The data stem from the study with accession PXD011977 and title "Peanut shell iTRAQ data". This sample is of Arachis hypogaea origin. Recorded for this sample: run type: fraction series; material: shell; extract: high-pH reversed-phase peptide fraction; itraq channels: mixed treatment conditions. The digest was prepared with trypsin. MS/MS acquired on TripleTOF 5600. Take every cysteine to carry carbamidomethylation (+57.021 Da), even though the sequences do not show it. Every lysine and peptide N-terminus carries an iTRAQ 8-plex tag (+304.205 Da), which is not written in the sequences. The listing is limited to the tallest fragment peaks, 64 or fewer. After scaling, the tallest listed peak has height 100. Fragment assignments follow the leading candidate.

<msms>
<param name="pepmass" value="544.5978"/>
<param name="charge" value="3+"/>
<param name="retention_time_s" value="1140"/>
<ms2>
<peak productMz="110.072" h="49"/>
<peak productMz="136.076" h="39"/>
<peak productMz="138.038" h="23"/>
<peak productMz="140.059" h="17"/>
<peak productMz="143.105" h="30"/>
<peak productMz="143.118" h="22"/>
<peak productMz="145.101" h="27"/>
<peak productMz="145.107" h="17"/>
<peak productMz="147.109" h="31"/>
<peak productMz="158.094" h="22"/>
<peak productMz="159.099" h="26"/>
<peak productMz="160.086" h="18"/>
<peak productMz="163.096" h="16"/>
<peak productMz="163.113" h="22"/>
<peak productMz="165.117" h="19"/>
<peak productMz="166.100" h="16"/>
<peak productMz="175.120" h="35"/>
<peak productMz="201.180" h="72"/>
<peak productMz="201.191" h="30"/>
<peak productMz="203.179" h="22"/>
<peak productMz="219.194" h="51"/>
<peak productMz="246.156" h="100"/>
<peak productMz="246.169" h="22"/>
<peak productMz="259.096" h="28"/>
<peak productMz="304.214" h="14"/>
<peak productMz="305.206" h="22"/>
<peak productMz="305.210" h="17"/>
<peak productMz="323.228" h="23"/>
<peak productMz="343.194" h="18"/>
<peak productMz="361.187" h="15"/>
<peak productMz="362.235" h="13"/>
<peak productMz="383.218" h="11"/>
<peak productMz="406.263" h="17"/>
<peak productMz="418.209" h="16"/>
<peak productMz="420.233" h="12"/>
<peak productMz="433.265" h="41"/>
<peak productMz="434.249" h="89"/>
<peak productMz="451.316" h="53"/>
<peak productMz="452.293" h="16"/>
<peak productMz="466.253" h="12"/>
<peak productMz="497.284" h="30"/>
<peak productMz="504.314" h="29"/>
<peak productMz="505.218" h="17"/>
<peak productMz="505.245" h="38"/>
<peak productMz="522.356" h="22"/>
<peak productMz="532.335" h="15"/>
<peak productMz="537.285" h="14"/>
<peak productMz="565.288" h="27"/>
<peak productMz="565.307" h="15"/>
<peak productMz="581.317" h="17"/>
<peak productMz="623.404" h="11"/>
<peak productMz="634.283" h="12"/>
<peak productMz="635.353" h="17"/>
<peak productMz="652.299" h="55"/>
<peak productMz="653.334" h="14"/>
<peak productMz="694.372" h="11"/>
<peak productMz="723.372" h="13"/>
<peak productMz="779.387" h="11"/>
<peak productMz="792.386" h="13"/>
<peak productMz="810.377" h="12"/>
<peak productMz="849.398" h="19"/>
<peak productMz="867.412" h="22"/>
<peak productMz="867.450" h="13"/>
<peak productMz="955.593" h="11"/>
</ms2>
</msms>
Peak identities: 175.120: y1, 246.156: y2, 361.187: y3, 418.209: y4, 505.245: y5, 652.299: y6, 434.249: b1, 565.288: b2, 723.372: b4, 810.377: b5, 867.412: b6, 158.094: y1-NH3, 634.283: y6-H2O, 792.386: b5-H2O, 849.398: b6-H2O, 406.263: a1, 537.285: a2, 305.210: intact tag
Match: EMTGSGIFSGN[Deamidated]AR (confident, 99%)
Error: -13.0 ppm; Matched intensity: 33%; Bond coverage: 11 of 12; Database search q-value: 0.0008; Neutral mass: 1630.772 Da; Stretches of unproven order: T3-G4